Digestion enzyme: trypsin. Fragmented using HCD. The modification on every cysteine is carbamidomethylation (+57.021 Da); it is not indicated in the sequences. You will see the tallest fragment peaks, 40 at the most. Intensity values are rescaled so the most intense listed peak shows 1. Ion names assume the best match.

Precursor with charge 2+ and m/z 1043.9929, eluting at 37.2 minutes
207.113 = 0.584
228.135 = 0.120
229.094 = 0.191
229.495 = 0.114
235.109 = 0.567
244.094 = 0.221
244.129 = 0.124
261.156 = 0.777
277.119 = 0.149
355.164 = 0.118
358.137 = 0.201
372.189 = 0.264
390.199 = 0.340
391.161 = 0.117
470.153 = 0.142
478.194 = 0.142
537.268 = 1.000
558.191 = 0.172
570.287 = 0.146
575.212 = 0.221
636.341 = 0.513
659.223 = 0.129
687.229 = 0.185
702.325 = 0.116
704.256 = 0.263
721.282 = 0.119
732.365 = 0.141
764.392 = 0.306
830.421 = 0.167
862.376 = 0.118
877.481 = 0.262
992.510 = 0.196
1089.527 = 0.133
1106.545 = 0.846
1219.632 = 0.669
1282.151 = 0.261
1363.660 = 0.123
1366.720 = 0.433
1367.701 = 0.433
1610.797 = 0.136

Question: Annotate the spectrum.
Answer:
a2+: 207.113
IN internal: 228.135
NN internal: 229.094
b2+: 235.109
EN internal: 244.094
y2-NH3+: 244.129
y2+: 261.156
EF internal: 277.119
ENN internal: 358.137
y3-H2O+: 372.189
y3+: 390.199
NEF internal: 391.161
b4+: 478.194
y4+: 537.268
b5-NH3+: 575.212
y5+: 636.341
b6-NH3+: 704.256
b6+: 721.282
y6+: 764.392
y7+: 877.481
y8+: 992.510
y9-NH3+: 1089.527
y9+: 1106.545
y10+: 1219.632
y11+: 1366.720

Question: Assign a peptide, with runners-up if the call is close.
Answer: YAENNEFINDLQVFENK - firm, 99%